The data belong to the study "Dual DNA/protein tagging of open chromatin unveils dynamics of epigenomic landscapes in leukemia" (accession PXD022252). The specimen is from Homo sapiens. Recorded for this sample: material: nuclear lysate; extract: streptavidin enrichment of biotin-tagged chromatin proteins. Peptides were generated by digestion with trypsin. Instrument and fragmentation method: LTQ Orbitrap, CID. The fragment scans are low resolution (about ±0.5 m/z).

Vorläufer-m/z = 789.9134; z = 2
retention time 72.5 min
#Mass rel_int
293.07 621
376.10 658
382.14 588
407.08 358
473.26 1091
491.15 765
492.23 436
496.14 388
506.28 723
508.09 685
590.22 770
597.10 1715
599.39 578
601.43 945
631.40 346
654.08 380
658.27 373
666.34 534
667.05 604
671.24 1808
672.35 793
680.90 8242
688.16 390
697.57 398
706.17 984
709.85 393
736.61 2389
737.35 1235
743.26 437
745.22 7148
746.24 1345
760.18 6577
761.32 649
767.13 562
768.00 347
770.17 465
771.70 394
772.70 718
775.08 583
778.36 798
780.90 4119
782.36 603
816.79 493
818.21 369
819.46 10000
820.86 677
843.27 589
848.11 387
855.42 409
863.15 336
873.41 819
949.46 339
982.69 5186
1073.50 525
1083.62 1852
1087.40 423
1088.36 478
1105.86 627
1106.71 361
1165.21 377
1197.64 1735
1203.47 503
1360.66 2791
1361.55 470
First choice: (+229.16)-YISLIYTNYEA
Conf.: 99%
Modifications: a TMT 6/10/11-plex tag on the N-terminus
Formula: C72[13C]4H112N13[15N]O22
Error: -3.7 ppm
Bond coverage: 7 of 10
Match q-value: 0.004
Source protein: Glutathione S-transferase P (GSTP1, P09211)
Location: 104-114
Protein's organism: Homo sapiens
Precursor neutral mass: 1577.812 Da
Residues whose order the peaks leave open: Y1-I2, S3-L4, E10-A11
Fragment annotation: 382.14 y3 +YEA, 496.14 y4 +N, 597.10 y5 +T, 760.18 y6 +Y, 873.41 y7 +I, 1073.50 y9 +SL, 506.28 b2 +(+229.16)-YI, 819.46 b5 +SLI, 982.69 b6 +Y, 1083.62 b7 +T, 1197.64 b8 +N, 1360.66 b9 +Y, 743.26 y6-NH3, 855.42 y7-H2O, 780.90 p-H2O 2+, 761.32 y6 13C, 1361.55 b9 13C